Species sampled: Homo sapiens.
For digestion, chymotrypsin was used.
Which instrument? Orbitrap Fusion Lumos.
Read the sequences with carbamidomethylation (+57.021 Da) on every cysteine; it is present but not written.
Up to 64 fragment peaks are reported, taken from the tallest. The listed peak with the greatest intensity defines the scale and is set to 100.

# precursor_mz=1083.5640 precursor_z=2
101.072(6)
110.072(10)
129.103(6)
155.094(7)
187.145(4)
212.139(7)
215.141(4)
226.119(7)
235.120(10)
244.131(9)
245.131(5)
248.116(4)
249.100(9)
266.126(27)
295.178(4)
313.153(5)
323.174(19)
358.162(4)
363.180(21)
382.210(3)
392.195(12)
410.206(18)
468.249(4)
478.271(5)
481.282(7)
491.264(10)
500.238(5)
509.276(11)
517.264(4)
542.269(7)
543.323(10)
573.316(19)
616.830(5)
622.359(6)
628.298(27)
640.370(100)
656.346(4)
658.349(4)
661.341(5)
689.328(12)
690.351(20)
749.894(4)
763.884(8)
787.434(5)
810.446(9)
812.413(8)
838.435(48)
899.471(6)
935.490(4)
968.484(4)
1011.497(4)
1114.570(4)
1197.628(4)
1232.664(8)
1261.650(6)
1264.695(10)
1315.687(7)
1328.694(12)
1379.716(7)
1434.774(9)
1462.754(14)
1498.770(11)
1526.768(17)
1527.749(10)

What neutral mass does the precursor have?
The m/z less the proton mass (1.00728), all multiplied by 2, is 2165.113 Da.

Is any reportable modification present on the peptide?
Modified: yes (oxidation on M12).

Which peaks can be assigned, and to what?
y5 543.323
y6 640.370
y7 787.434
y12 1328.694
b2 266.126
b3 363.180
b4 500.238
b5 628.298
b7 838.435
b8 935.490
b11 1232.664
b11^2+ 616.830
b12^2+ 690.351
b13 1526.768
b13^2+ 763.884
b14^2+ 812.413
b17^2+ 968.484
y6-H2O 622.359
y12-CH4SO 1264.695
b2-H2O 248.116
b2-NH3 249.100
b12-CH4SO 1315.687
b13-CH4SO 1462.754
a7 810.446
a13 1498.770
internal QP 226.119
internal PH 235.120
internal FP 245.131
internal PQS 313.153
internal PPQ 323.174
internal PPQS 410.206
internal PPQSV 509.276
internal PPTVM[Oxidation] 542.269
internal PHQPL 573.316
internal PPTVM[Oxidation]F 689.328
imm Q 101.072
imm H 110.072
b13 M+1 1527.749

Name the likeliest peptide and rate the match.
1. HQPHQPLPPTVM[Oxidation]FPPQSVL (confidence 0.99)

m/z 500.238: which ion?
Identity of m/z 500.238: b4 - the first 4 residues (HQPH), charge 1+.

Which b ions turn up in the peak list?
b2, b3, b4, b5, b7, b8, b11, b12, b13, b14 and b17.